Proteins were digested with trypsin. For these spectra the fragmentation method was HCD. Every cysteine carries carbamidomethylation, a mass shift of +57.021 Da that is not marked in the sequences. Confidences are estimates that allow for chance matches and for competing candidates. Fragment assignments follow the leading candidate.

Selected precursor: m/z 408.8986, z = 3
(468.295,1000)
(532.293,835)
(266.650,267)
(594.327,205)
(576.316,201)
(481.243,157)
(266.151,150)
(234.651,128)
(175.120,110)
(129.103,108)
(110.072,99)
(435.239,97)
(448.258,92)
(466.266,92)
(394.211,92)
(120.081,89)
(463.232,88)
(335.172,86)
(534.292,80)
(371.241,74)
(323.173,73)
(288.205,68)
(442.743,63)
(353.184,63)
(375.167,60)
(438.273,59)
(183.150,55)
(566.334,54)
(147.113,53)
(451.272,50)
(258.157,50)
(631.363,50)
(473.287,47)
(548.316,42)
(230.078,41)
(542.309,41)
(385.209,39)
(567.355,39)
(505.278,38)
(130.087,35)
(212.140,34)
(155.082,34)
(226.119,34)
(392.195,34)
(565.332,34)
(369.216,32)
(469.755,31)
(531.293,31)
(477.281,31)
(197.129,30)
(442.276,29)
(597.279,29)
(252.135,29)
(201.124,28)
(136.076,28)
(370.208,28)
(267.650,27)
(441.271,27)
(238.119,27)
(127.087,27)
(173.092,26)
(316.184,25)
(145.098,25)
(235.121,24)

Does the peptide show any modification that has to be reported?
Affirmative: oxidation on M11.

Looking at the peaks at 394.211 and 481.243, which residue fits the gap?
Difference 87.032, in line with serine (S) (residue mass 87.032).

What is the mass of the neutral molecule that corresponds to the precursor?
From (m/z − 1.00728) × 3 we get 1223.674 Da.

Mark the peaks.
y1 175.12, y3 435.24, y4 532.29, y4²⁺ 266.65, y5 631.36, y5²⁺ 316.18, b3 226.12, b4 323.17, b5 394.21, b6 481.24, b7 594.33, y2-CH4SO 258.16, y3-CH4SO 371.24, y4-CH4SO 468.30, y4-CH4SO²⁺ 234.65, b6-H2O 463.23, b7-H2O 576.32, a7 566.33, int. GPP 252.14, int. PPA 266.15, int. PPAS 353.18, int. PASI 369.22, int. PPASI 466.27, int. PPASIV 565.33

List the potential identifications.
AGPPASIVPLM[Oxidation]R 99%

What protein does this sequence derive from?
Serine/threonine-protein kinase PAK 4 (PAK4, O96013), residues 575 to 586.

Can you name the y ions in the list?
y1, y3, y4 and y5.

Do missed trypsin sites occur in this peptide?
Count: 0.